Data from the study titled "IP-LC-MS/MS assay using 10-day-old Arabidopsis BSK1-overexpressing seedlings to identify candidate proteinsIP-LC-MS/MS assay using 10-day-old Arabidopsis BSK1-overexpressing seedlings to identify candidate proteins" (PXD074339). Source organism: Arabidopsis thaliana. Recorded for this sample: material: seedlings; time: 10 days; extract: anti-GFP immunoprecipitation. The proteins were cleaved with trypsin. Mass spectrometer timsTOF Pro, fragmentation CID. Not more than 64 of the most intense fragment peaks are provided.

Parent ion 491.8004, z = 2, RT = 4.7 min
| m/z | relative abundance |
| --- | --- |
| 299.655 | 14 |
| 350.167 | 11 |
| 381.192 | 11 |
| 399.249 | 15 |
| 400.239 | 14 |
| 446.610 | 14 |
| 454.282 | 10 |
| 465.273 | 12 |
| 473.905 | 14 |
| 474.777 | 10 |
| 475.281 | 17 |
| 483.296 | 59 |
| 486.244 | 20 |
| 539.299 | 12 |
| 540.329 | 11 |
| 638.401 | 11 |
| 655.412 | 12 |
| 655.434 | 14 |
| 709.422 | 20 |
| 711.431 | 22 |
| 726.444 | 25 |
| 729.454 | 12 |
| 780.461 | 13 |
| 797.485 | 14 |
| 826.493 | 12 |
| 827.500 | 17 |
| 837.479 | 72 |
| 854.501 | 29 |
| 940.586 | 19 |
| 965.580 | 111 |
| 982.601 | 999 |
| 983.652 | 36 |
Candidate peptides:
1. KGAAVQRPR	0.90
PTMs: none | Monoisotopic mass: 981.5832 Da | Precursor error: +3.1 ppm | Matched intensity: 77% | Bond coverage: 5 of 8 | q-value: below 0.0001 | Order not fixed by the main ion series: V5-R7, P8-R9
Peak identities:
655.412	y5
726.444	y6
797.485	y7
399.249	y7²⁺
854.501	y8
711.431	b7
539.299	y4-NH3
709.422	y6-NH3
780.461	y7-NH3
837.479	y8-NH3
483.296	precursor-NH3²⁺
982.601	precursor